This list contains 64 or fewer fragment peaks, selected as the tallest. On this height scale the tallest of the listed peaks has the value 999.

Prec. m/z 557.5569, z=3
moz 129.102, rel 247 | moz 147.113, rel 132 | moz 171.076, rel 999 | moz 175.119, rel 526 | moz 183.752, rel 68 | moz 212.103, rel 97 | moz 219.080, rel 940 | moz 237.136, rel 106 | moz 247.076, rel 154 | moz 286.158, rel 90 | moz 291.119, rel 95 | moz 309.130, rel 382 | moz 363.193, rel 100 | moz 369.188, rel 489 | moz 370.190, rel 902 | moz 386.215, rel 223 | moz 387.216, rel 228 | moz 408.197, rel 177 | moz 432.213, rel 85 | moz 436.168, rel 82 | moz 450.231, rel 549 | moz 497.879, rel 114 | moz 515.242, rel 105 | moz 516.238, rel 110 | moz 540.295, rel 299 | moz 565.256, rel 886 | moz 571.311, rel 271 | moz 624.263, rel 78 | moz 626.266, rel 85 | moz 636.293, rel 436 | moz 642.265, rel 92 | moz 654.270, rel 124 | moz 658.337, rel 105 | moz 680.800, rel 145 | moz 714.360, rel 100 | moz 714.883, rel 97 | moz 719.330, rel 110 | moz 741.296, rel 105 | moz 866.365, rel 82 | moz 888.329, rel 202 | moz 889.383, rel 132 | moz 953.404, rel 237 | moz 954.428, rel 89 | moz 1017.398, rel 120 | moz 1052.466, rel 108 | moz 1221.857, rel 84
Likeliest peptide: DMGNHVSM[+15.9949]M[+15.9949]ADSTSR (0.99)
PTMs: oxidation on M8 and oxidation on M9
Chemical formula: C62H103N21O27S3
Calculated monoisotopic mass: 1669.6494 Da
Precursor mass error: -0.3 ppm
Share of listed intensity explained: 49%
Bond coverage: 9 of 14
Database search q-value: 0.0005
Precursor neutral mass: 1669.649 Da
Order taken from the database: D1-M2, G3-V6, T13-S14
Annotation: 175.119 y1, 219.080 a2, 247.076 b2, 309.130 int(GNH), 363.193 y3, 408.197 int(GNHV), 432.213 y4-H2O, 450.231 y4, 565.256 y5, 626.266 a6, 636.293 y6, 654.270 b6, 719.330 y7-CH4SO, 741.296 b7, 866.365 y8-CH4SO, 888.329 b8, 953.404 y9-CH4SO, 1017.398 y9, 1052.466 y10-CH4SO

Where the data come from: For digestion, trypsin was used. The measurements were made on Q Exactive HF.